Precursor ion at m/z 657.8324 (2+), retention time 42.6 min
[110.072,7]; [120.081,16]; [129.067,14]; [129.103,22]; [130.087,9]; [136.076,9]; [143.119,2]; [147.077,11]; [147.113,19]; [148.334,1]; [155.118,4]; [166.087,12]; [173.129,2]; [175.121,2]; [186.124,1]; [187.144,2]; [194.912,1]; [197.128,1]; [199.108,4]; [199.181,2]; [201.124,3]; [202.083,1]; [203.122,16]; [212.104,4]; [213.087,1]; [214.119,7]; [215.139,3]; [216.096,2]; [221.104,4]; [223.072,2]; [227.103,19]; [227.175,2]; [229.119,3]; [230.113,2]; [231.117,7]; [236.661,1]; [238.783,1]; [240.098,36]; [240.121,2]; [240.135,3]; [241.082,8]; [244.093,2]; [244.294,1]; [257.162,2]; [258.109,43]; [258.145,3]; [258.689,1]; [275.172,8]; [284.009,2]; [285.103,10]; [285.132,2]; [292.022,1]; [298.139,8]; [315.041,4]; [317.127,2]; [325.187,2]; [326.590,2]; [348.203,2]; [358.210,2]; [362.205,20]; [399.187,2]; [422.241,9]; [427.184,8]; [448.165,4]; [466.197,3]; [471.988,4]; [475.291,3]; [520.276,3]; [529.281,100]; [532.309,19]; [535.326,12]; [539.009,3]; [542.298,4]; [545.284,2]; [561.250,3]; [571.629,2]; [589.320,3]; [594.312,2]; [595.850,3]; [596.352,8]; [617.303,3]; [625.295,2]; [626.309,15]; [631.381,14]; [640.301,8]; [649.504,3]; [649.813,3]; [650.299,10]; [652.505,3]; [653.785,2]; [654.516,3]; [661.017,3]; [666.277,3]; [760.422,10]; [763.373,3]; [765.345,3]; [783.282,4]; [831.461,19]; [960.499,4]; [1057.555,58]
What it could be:
#1 EQPEAEVGISQK (99%)
PTMs: none; Chemical formula: C55H91N15O22; Error: +3.0 ppm; Matched intensity: 61%; Organism: Homo sapiens; Measured neutral mass: 1313.650 Da; Order not fixed by the main ion series: E1-Q2
Ions assigned: 529.281 y10^2+, 1057.555 y10, 258.109 b2, 240.098 b2-H2O, 129.103 y1-H2O, 362.205 y3, 227.103 int. PE, 147.113 y1, 532.309 y5, 831.461 y8, 631.381 y6, 760.422 y7, 130.087 y1-NH3, 298.139 int. PEA, 427.184 int. PEAE, 241.082 b2-NH3, 275.172 y2, 199.108 int. PE-CO, 960.499 y9, 258.145 y2-NH3, 520.276 y10-H2O^2+, 466.197 b4-H2O, 229.119 int. EV, 475.291 y4, 201.124 int. IS, 666.277 b6-H2O, 765.345 b7-H2O, 257.162 y2-H2O, 173.129 int. IS-CO, 230.113 a2, 216.096 int. SQ

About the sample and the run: The sample comes from Homo sapiens. Dissociation method: HCD.